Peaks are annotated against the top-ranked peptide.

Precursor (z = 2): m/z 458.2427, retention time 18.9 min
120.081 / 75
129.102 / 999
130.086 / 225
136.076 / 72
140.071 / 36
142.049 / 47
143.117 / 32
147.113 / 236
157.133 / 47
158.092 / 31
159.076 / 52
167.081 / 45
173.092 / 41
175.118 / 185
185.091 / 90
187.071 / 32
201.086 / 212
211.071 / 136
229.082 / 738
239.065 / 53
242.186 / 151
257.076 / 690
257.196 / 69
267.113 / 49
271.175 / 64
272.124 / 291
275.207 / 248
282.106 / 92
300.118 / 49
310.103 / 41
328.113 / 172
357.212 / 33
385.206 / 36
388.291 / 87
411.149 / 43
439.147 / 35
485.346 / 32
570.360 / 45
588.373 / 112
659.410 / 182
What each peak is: 147.113 -> y(1), 388.291 -> y(3), 201.086 -> b(2), 129.102 -> y(1)-H2O, 130.086 -> y(1)-NH3, 242.186 -> y(2)-H2O, 385.206 -> y(7)-NH3^2+, 173.092 -> a(2)
Possible identities: {"EADPDKLK": 0.90}
PTMs: none | Chemical formula: C39H66N10O15 | Mass error: -0.1 ppm | Matched intensity: 34% | Bonds covered: 3 of 7 | Source protein: Transcriptional repressor protein KorB (korB, A0A0D3RN69) | Location: 289-296 | Protein's organism: Proteus mirabilis | Precursor neutral mass: 914.471 Da | Residues whose order the peaks leave open: E1-A2, D3-D5, K6-L7

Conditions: Organisms in this study: Candida albicans and Proteus mirabilis HI4320. The sample: strain: HI4320; medium: KBM cell culture medium; treatment: none (unconditioned medium); time: 5 h. Digested with trypsin. Which instrument? Q Exactive HF.